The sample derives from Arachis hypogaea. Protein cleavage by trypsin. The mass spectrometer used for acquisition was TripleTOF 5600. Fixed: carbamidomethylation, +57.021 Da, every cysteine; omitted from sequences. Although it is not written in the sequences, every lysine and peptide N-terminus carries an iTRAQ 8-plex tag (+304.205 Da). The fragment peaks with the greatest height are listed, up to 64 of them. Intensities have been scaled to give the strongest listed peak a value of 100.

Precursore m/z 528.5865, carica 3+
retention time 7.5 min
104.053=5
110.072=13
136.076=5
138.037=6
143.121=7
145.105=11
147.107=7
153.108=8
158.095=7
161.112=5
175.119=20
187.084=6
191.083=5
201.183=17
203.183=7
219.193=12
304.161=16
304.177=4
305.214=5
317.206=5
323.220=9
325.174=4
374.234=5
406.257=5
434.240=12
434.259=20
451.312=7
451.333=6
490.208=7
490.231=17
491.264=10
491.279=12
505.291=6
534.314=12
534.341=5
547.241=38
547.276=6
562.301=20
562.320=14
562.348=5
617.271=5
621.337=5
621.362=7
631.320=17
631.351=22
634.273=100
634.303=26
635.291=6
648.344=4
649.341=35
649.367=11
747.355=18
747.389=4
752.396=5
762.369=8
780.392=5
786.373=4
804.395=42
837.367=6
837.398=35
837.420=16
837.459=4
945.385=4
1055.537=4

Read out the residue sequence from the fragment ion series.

Precursor m/z 528.5865, charge 3+, neutral mass 1582.738 Da.

y ladder from the C-terminus, baseline water + proton = 19.018:
y1 175.119: +156.101 = R
y2 304.161: +129.042 = E
y? 490.231: +186.070 = possibly W, or A + D, or E + G
y? 547.241: +57.010 = G
y? 634.273: +87.032 = S
y? 747.355: +113.082 = L/I
y? 804.395: +57.040 = G
MH+ - last y ion: 779.35 = residues not identified by this step

We read the b series from the N-terminus, starting from a proton (1.007):
b1 434.259: +433.252 = E with the terminal +304.21
b2 491.279: +57.020 = G
b3 562.320: +71.041 = A
b4 649.341: +87.021 = S
b5 780.392: +131.051 = M
b6 837.398: +57.006 = G

These steps get as far as EGASMGLSG{186.070}ER, leaving the gaps open. I and L are not distinguished.

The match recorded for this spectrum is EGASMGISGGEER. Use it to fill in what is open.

186.070: GE, 186.064 by calculation
Total: 1582.756 Da calculated, 1582.738 Da from the precursor.

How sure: secure
Labelled peaks:
mz,ion
175.119,y1+
304.161,y2+
490.231,y4+
547.241,y5+
634.273,y6+
747.355,y7+
804.395,y8+
434.259,b1+
491.279,b2+
562.320,b3+
649.341,b4+
780.392,b5+
837.398,b6+
158.095,y1-NH3+
786.373,y8-H2O+
762.369,b5-H2O+
406.257,a1+
534.314,a3+
752.396,a5+
104.053,imm(M)
305.214,whole tag